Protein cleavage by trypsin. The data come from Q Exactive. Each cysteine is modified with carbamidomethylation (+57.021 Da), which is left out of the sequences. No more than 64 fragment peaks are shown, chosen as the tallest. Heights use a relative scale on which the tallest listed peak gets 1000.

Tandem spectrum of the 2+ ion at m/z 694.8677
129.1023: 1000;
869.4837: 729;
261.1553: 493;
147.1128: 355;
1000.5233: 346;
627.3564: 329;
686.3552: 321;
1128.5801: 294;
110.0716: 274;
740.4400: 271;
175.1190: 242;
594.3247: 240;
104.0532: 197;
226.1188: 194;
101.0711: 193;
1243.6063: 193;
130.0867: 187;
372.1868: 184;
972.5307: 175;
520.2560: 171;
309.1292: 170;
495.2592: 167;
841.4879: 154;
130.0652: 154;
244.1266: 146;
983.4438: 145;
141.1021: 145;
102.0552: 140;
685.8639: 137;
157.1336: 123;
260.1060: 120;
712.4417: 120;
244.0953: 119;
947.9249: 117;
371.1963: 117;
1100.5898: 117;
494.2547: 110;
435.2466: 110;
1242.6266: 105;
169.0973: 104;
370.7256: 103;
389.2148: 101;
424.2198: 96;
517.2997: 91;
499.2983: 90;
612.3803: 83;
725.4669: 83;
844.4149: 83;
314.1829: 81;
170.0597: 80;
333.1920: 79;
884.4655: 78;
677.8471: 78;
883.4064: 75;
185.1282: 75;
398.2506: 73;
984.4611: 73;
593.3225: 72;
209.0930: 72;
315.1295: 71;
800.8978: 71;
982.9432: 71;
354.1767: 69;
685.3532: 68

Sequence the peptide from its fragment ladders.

The neutral mass is 1387.721 Da for the 2+ precursor at m/z 694.8677.

The y ladder begins at 19.018 (water plus a proton) and is read from the C-terminus:
y1 147.1128: +128.0950 = K
y2 261.1553: +114.0425 = N
y3 389.2148: +128.0595 = Q
y4 520.2560: +131.0412 = M
Delta mass, final y ion to intact peptide (MH+): 868.47 = a gap (residues unknown)

Starting from a proton (1.007), the b series reads from the N-terminus:
b(n) 398.2506: +397.2433 = a gap (residues unknown)
b(n) 499.2983: +101.0477 = T
b(n) 627.3564: +128.0581 = Q
b(n) 740.4400: +113.0836 = L/I
b(n) 869.4837: +129.0437 = E
b(n) 1000.5233: +131.0396 = M
b(n) 1128.5801: +128.0568 = Q
b(n) 1242.6266: +114.0465 = N
Step from the last b ion to MH+ less water: 128.09 = K

The steps fix <397.2433>TQLEMQNK, where a mass stands for residues that they leave open. Each L may be isoleucine.

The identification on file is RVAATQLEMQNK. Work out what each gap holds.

397.2433 = RVAA (calculated 397.244)
The whole peptide comes to 1387.724 Da, against 1387.721 measured.

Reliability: 99%
Fragment assignments:
- Imm-Q, 101.07
- Imm-E, 102.06
- Imm-M, 104.05
- y(1)-18, 129.10
- y(1)-17, 130.09
- y(1), 147.11
- y(2)-17, 244.13
- int MQ, 260.11
- y(2), 261.16
- b(6)(2+), 314.18
- b(7)(2+), 370.73
- y(3)-17, 372.19
- y(3), 389.21
- b(4), 398.25
- b(8)(2+), 435.25
- b(5), 499.30
- y(4), 520.26
- b(6), 627.36
- precursor-18(2+), 685.86
- precursor-17(2+), 686.36
- a(7), 712.44
- b(7), 740.44
- a(8), 841.49
- b(8), 869.48
- a(9), 972.53
- b(9), 1000.52
- a(10), 1100.59
- b(10), 1128.58
- b(11), 1242.63